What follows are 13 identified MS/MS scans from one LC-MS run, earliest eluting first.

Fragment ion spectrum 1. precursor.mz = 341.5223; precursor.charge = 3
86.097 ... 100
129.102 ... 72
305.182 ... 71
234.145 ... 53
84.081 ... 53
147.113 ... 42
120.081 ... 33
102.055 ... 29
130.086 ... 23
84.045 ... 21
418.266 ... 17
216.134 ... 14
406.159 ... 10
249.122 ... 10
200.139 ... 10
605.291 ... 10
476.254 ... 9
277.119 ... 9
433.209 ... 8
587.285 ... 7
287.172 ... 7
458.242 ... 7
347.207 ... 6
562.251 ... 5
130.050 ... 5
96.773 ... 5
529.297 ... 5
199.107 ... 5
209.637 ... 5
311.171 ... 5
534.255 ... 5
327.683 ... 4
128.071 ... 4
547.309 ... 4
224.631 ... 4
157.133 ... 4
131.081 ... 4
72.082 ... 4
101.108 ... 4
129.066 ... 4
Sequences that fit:
1. AKFEELASK, 0.99
Marked peaks: 147.113 (y1 +K), 234.145 (y2 +S), 305.182 (y3 +A), 418.266 (y4 +L), 209.637 (y4²⁺), 547.309 (y5 +E), 200.139 (b2 +AK), 347.207 (b3 +F), 476.254 (b4 +E), 605.291 (b5 +E), 129.102 (y1-H2O), 130.086 (y1-NH3), 216.134 (y2-H2O), 287.172 (y3-H2O), 529.297 (y5-H2O), 458.242 (b4-H2O), 587.285 (b5-H2O), 249.122 (int FE-CO), 277.119 (int FE), 406.159 (int FEE), 534.255 (int KFEE), 84.045 (imm. E-H2O), 84.081 (imm. K-NH3), 86.097 (imm. L/I), 101.108 (imm. K), 102.055 (imm. E), 120.081 (imm. F)

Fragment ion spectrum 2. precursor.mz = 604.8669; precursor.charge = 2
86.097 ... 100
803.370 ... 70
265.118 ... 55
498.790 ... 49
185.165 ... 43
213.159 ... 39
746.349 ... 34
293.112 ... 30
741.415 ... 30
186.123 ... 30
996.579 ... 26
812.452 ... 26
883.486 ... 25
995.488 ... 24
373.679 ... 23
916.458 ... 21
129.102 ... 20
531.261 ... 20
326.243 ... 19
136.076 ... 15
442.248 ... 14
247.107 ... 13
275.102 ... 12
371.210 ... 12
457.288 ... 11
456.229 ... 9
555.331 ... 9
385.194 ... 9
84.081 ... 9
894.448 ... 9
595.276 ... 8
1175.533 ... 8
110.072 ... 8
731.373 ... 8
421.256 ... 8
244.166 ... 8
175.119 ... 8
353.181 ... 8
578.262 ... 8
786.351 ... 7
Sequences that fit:
1. VILAAHFGRPK, 0.99
Marked peaks: 244.166 (y2 +PK), 457.288 (y4 +GR), 741.415 (y6 +HF), 371.210 (y6²⁺), 812.452 (y7 +A), 883.486 (y8 +A), 442.248 (y8²⁺), 996.579 (y9 +L), 498.790 (y9²⁺), 555.331 (y10²⁺ +I), 213.159 (b2 +VI), 326.243 (b3 +L), 129.102 (y1-H2O), 185.165 (a2), 84.081 (imm. K-NH3), 86.097 (imm. L/I), 110.072 (imm. H)

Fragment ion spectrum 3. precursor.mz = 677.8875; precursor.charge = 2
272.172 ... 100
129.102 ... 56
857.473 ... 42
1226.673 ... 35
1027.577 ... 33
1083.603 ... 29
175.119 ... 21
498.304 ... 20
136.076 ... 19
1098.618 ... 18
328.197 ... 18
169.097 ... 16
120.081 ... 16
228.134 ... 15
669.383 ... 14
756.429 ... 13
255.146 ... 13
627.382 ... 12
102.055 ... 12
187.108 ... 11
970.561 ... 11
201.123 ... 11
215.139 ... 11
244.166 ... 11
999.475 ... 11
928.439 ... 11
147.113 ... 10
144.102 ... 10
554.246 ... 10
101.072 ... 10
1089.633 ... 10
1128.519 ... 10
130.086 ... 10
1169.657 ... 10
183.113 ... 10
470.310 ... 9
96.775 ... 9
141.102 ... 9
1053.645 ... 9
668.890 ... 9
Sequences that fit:
1. KGAAGITELLEPR, 0.99
Marked peaks: 175.119 (y1 +R), 272.172 (y2 +P), 627.382 (y5 +LLE), 756.429 (y6 +E), 857.473 (y7 +T), 970.561 (y8 +I), 1027.577 (y9 +G), 1098.618 (y10 +A), 1169.657 (y11 +A), 1226.673 (y12 +G), 328.197 (b4), 498.304 (b6 +GI), 1083.603 (b11), 255.146 (y2-NH3), 169.097 (b2-NH3), 470.310 (a6), 668.890 (p-H2O²⁺), 669.383 (p-NH3²⁺), 215.139 (int IT), 102.055 (imm. E)

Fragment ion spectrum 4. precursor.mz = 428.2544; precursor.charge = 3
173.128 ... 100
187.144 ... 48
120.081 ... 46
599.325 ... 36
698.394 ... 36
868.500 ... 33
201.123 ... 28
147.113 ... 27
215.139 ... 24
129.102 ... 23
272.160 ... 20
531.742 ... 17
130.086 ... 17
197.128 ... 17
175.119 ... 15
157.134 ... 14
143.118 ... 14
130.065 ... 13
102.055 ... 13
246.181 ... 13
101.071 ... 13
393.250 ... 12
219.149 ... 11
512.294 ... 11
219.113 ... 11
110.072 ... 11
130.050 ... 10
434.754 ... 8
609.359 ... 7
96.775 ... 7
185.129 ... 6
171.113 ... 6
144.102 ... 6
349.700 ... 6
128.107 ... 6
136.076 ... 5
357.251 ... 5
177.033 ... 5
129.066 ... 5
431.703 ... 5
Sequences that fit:
1. TVTLGIVSSLHR, 0.99
Marked peaks: 175.119 (y1 +R), 512.294 (y4 +SLH), 599.325 (y5 +S), 698.394 (y6 +V), 349.700 (y6²⁺), 868.500 (y8 +GI), 434.754 (y8²⁺), 201.123 (b2 +TV), 173.128 (a2), 272.160 (int TLG), 110.072 (imm. H)

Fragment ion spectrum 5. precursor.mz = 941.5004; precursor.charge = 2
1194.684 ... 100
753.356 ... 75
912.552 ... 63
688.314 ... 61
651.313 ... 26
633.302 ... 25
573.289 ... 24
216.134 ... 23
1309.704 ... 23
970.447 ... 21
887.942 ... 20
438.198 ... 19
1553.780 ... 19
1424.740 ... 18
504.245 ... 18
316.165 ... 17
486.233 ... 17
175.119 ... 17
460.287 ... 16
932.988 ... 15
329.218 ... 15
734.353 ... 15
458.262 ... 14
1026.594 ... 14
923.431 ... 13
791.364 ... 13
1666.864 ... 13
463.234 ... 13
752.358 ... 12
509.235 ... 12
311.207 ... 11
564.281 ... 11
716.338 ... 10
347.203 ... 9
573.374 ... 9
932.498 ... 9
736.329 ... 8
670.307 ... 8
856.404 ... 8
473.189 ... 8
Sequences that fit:
1. SKLEDDPANPELILTAR, 0.99
Marked peaks: 175.119 (y1 +R), 347.203 (y3 +TA), 460.287 (y4 +L), 573.374 (y5 +I), 912.552 (y8 +PEL), 1026.594 (y9 +N), 1194.684 (y11 +PA), 1309.704 (y12 +D), 1424.740 (y13 +D), 1553.780 (y14 +E), 1666.864 (y15 +L), 216.134 (b2 +SK), 329.218 (b3 +L), 458.262 (b4 +E), 573.289 (b5 +D), 688.314 (b6 +D), 856.404 (b8 +PA), 970.447 (b9 +N), 311.207 (b3-H2O), 670.307 (b6-H2O), 932.498 (p-H2O²⁺), 932.988 (p-NH3²⁺), 473.189 (int LEDD), 509.235 (int PANPE)

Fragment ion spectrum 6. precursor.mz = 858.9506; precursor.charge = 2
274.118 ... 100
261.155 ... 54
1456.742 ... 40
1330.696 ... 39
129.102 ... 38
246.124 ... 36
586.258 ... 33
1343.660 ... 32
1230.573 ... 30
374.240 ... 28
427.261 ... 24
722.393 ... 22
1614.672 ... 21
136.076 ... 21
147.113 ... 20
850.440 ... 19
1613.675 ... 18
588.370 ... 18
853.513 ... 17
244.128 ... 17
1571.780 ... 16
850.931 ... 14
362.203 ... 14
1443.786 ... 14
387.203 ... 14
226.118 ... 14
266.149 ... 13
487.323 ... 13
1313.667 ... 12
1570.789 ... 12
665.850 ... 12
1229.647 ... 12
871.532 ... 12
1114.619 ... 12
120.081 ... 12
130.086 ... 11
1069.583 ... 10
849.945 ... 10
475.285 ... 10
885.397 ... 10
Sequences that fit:
1. SWITDNERVEILNK, 0.99
Marked peaks: 147.113 (y1 +K), 261.155 (y2 +N), 374.240 (y3 +L), 487.323 (y4 +I), 871.532 (y7 +RVE), 1114.619 (y9 +NE), 1229.647 (y10 +D), 1330.696 (y11 +T), 665.850 (y11²⁺), 1443.786 (y12 +I), 722.393 (y12²⁺), 274.118 (b2 +SW), 387.203 (b3 +I), 1230.573 (b10), 1343.660 (b11 +I), 1456.742 (b12 +L), 1570.789 (b13 +N), 129.102 (y1-H2O), 130.086 (y1-NH3), 244.128 (y2-NH3), 1313.667 (y11-NH3), 246.124 (a2), 849.945 (p-H2O²⁺), 850.440 (p-NH3²⁺), 850.931 (p-NH3²⁺ 13C), 1571.780 (b13 13C)

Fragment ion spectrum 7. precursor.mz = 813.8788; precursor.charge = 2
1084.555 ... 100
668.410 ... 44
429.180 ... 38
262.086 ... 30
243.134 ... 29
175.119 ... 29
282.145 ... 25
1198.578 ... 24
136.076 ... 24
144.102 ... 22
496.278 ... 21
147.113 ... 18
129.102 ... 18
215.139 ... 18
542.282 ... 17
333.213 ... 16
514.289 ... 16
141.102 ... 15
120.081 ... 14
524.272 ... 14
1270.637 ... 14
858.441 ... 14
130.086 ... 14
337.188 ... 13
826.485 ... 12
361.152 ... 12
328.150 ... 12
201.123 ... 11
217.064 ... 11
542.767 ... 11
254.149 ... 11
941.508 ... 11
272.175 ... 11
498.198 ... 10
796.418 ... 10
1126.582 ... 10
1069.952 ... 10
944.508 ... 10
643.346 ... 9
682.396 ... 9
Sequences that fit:
1. [Gln->pyro-Glu]-QAVM[Oxidation]NPENTFYSVK, 0.99
Marked peaks: 147.113 (y1 +K), 333.213 (y3 +SV), 496.278 (y4 +Y), 643.346 (y5 +F), 858.441 (y7 +NT), 542.767 (y9²⁺ +PE), 1198.578 (y10 +N), 282.145 (b3 +[Gln->pyro-Glu]-QAV), 429.180 (b4 +M[Oxidation]), 129.102 (y1-H2O), 130.086 (y1-NH3), 254.149 (a3), 262.086 (int M[Oxidation]N), 361.152 (int VM[Oxidation]N), 120.081 (imm. F), 136.076 (imm. Y)

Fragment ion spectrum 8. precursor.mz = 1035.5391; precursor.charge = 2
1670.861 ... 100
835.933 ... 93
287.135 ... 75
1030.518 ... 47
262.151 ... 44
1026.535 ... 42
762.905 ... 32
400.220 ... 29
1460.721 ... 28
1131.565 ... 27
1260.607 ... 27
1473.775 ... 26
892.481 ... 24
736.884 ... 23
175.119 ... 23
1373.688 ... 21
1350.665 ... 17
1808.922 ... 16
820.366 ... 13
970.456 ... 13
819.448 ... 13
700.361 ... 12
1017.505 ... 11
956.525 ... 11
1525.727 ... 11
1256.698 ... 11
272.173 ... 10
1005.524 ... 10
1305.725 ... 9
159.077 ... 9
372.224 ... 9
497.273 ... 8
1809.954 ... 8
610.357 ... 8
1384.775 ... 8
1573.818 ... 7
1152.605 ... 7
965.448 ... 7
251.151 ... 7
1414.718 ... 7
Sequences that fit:
1. SAQLPISLETPIGKEEDSR, 0.99
Marked peaks: 175.119 (y1 +R), 262.151 (y2 +S), 1030.518 (y9), 1131.565 (y10 +T), 1260.607 (y11 +E), 1373.688 (y12 +L), 1460.721 (y13 +S), 1573.818 (y14 +I), 1670.861 (y15 +P), 835.933 (y15²⁺), 892.481 (y16²⁺ +L), 159.077 (b2 +SA), 287.135 (b3 +Q), 400.220 (b4 +L), 497.273 (b5 +P), 610.357 (b6 +I), 1808.922 (b17), 372.224 (a4), 1026.535 (p-H2O²⁺), 1809.954 (b17 13C)

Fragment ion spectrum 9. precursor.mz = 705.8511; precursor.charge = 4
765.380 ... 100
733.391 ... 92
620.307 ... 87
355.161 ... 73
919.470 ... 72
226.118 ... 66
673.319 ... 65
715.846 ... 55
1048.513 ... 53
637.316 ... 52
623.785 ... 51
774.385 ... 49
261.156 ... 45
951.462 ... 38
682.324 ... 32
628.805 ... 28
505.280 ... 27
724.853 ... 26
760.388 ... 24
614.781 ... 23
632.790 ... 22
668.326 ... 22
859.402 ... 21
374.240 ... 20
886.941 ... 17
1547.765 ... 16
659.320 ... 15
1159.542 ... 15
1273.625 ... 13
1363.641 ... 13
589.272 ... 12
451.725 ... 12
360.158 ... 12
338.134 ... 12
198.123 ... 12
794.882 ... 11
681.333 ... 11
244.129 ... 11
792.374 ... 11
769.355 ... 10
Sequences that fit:
1. AIPNTHLVM[Oxidation]HGSSSVPQEWLDMINK, 0.90
Marked peaks: 261.156 (y2 +NK), 374.240 (y3 +I), 505.280 (y4 +M), 620.307 (y5 +D), 733.391 (y6 +L), 919.470 (y7 +W), 1048.513 (y8 +E), 1273.625 (y10 +PQ), 637.316 (y10²⁺), 681.333 (b13²⁺), 724.853 (b14²⁺ +S), 1547.765 (b15 +V), 774.385 (b15²⁺), 886.941 (b17²⁺ +PQ), 951.462 (b18²⁺ +E), 244.129 (y2-NH3), 451.725 (y7-NH3²⁺), 1159.542 (y9-NH3), 715.846 (b14-H2O²⁺), 765.380 (b15-H2O²⁺), 198.123 (int PQ-CO), 226.118 (int PQ), 355.161 (int PQE), 360.158 (int LDM), 769.355 (int PQEWLD)

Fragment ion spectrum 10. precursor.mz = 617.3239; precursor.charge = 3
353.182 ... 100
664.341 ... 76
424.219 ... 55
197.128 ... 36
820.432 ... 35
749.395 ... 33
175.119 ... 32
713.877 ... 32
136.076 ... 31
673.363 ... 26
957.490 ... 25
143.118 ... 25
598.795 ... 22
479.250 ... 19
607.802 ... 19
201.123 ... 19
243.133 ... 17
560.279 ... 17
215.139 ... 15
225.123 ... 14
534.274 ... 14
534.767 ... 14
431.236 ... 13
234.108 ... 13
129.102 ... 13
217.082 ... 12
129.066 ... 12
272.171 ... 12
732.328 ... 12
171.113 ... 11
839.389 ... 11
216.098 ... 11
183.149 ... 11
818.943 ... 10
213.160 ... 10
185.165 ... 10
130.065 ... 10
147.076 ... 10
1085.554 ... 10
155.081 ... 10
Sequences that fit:
1. [Gln->pyro-Glu]-QLQAVIEQHFLEQGAR, 0.99
Marked peaks: 175.119 (y1 +R), 431.236 (y4 +QGA), 560.279 (y5 +E), 673.363 (y6 +L), 820.432 (y7 +F), 957.490 (y8 +H), 479.250 (y8²⁺), 1085.554 (y9 +Q), 607.802 (y10²⁺ +E), 664.341 (y11²⁺ +I), 713.877 (y12²⁺ +V), 749.395 (y13²⁺ +A), 225.123 (b2 +[Gln->pyro-Glu]-QL), 353.182 (b3 +Q), 424.219 (b4 +A), 534.274 (y9-H2O²⁺), 534.767 (y9-NH3²⁺), 598.795 (y10-H2O²⁺), 197.128 (a2), 129.066 (int GA), 143.118 (int AV-CO), 171.113 (int AV), 185.165 (int VI-CO), 213.160 (int VI), 215.139 (int IE-CO), 243.133 (int IE)

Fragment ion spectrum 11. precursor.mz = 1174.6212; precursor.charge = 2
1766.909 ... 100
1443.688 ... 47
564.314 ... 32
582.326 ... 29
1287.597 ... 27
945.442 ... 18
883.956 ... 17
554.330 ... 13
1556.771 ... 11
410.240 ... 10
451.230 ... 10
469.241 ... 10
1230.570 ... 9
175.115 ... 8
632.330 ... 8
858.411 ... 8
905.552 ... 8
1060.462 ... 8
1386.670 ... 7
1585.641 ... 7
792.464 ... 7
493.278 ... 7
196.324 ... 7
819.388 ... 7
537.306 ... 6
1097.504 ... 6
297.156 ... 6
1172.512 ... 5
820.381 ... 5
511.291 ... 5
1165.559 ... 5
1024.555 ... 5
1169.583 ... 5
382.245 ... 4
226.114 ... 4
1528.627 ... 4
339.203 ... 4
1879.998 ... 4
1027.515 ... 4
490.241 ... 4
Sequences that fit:
1. ATAGPALPLIGVGGIDSPEAAWER, 0.99
Marked peaks: 490.241 (y3 +WER), 858.411 (y7), 945.442 (y8 +S), 1060.462 (y9 +D), 1230.570 (y11 +GI), 1287.597 (y12 +G), 1386.670 (y13 +V), 1443.688 (y14 +G), 1556.771 (y15 +I), 1766.909 (y17 +PL), 883.956 (y17²⁺), 1879.998 (y18 +L), 1024.555 (y20²⁺ +PA), 469.241 (b6), 582.326 (b7 +L), 792.464 (b9 +PL), 905.552 (b10 +I), 451.230 (b6-H2O), 564.314 (b7-H2O), 554.330 (a7), 226.114 (int AGP), 297.156 (int AGPA), 339.203 (int GPAL)

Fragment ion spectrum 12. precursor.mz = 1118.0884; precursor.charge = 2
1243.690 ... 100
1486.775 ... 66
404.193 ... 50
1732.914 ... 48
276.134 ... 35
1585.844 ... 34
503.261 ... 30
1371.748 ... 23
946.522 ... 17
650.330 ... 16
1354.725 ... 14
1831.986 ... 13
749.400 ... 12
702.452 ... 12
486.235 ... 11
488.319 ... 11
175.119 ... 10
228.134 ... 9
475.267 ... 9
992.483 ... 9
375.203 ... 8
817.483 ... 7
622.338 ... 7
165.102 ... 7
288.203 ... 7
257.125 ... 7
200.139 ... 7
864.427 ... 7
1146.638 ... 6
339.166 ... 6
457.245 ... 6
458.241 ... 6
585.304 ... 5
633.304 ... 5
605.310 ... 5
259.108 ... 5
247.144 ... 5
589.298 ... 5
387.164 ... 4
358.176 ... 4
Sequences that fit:
1. FQQVFVDQPTVEDTISILR, 0.99
Marked peaks: 175.119 (y1 +R), 288.203 (y2 +L), 488.319 (y4 +SI), 702.452 (y6 +TI), 817.483 (y7 +D), 946.522 (y8 +E), 1146.638 (y10 +TV), 1243.690 (y11 +P), 1371.748 (y12 +Q), 1486.775 (y13 +D), 1585.844 (y14 +V), 1732.914 (y15 +F), 1831.986 (y16 +V), 276.134 (b2 +FQ), 404.193 (b3 +Q), 503.261 (b4 +V), 650.330 (b5 +F), 749.400 (b6 +V), 864.427 (b7 +D), 992.483 (b8 +Q), 1354.725 (y12-NH3), 259.108 (b2-NH3), 387.164 (b3-NH3), 486.235 (b4-NH3), 633.304 (b5-NH3), 475.267 (a4), 622.338 (a5), 200.139 (int QV-CO), 228.134 (int QV), 247.144 (int VF), 257.125 (int QQ), 375.203 (int QVF)

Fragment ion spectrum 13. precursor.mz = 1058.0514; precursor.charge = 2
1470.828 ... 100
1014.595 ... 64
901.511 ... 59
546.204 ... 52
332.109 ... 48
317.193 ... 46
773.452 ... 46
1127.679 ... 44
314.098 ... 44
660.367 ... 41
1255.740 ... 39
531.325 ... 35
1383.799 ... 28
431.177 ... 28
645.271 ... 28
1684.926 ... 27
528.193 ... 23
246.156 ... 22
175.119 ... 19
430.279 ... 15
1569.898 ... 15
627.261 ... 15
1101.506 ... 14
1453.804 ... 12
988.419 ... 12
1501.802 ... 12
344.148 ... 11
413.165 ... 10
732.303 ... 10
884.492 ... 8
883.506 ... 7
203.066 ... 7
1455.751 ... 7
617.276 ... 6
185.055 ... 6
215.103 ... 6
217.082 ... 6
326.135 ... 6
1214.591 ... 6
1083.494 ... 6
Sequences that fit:
1. DSEVDVSQQLLQLETLAAR, 0.99
Marked peaks: 175.119 (y1 +R), 246.156 (y2 +A), 317.193 (y3 +A), 430.279 (y4 +L), 531.325 (y5 +T), 660.367 (y6 +E), 773.452 (y7 +L), 901.511 (y8 +Q), 1014.595 (y9 +L), 1127.679 (y10 +L), 1255.740 (y11 +Q), 1383.799 (y12 +Q), 1470.828 (y13 +S), 1569.898 (y14 +V), 1684.926 (y15 +D), 203.066 (b2 +DS), 332.109 (b3 +E), 431.177 (b4 +V), 546.204 (b5 +D), 645.271 (b6 +V), 732.303 (b7 +S), 988.419 (b9 +QQ), 1101.506 (b10 +L), 1214.591 (b11 +L), 883.506 (y8-H2O), 884.492 (y8-NH3), 1453.804 (y13-NH3), 185.055 (b2-H2O), 314.098 (b3-H2O), 413.165 (b4-H2O), 528.193 (b5-H2O), 627.261 (b6-H2O), 1083.494 (b10-H2O), 617.276 (a6), 215.103 (int VD), 217.082 (int SE), 326.135 (int EVD-H2O), 344.148 (int EVD)

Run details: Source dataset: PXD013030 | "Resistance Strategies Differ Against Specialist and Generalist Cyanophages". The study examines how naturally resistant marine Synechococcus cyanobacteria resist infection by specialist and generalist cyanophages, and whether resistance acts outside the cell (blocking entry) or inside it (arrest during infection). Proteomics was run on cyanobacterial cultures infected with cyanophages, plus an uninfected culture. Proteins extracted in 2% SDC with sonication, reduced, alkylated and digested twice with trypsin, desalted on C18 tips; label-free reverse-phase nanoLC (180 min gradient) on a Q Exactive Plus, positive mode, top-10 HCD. Sample details: organism: Synechococcus; treatment: cyanophage infection. The enzyme used for digestion was trypsin. Fragmented by HCD.